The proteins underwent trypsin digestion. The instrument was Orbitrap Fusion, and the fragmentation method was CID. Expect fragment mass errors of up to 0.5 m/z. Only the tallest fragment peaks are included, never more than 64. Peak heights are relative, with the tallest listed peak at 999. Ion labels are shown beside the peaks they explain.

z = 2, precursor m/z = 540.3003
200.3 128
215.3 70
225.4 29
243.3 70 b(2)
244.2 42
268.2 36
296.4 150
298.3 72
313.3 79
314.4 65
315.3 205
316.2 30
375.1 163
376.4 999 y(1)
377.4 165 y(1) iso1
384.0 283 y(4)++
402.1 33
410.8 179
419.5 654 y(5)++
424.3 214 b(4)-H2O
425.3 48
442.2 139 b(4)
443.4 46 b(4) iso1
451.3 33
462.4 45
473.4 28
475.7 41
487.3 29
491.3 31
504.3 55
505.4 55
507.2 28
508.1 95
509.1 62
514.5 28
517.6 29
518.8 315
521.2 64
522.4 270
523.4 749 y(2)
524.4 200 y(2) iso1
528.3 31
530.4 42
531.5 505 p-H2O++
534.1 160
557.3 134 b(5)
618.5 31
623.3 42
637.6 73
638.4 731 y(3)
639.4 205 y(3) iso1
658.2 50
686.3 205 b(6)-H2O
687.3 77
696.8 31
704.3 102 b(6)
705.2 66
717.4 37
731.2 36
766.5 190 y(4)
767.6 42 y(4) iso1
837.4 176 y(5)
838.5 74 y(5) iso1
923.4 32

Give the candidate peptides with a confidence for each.
EIAQDFK(tmt)
Reliability: 0.99

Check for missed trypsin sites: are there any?
None.

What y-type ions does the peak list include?
y1, y2, y3, y4 and y5.

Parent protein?
Histone H3.3 (H3-3a, P84244), residues 74 to 80 (shared; other genes: 9).